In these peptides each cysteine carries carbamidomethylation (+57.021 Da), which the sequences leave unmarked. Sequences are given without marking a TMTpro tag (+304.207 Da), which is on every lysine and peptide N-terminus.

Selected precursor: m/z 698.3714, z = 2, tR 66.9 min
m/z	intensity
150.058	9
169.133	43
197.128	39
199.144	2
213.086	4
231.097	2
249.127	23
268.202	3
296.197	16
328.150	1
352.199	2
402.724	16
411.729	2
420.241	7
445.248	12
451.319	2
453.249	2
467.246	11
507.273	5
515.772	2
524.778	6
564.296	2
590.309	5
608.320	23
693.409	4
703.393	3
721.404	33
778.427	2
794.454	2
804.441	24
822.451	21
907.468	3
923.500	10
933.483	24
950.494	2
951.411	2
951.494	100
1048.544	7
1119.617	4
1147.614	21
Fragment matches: y1 (150.06); y2 (249.13); y4 (445.25); b1 (420.24); b2 (507.27); b3 (608.32); b4 (721.40); b5 (822.45); b6 (951.49); b7 (1048.54); b8 (1147.61); b3-H2O (590.31); b4-H2O (703.39); b5-H2O (804.44); b6-H2O (933.48); a4 (693.41); a5 (794.45); a6 (923.50); a8 (1119.62); internal PV-CO (169.13); internal PV (197.13); internal VV (199.14); internal TE-H2O (213.09); internal TE (231.10); internal PVV (296.20); internal TEP (328.15)
Possible identities:
  DSTLTEPVVM - 0.99
Elemental formula: C54[13C]7H103N11[15N]2O21S; Monoisotopic mass: 1394.7288 Da; Precursor mass error: -0.4 ppm; Protein match: Serine/threonine-protein phosphatase 2A 56 kDa regulatory subunit gamma isoform (Ppp2r5c, Q60996); Order taken from the database: none

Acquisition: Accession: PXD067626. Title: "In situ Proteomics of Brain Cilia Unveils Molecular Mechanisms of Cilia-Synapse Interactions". The sample was obtained from Mus musculus. Peptides were generated by digestion with trypsin. Precursors were fragmented using HCD.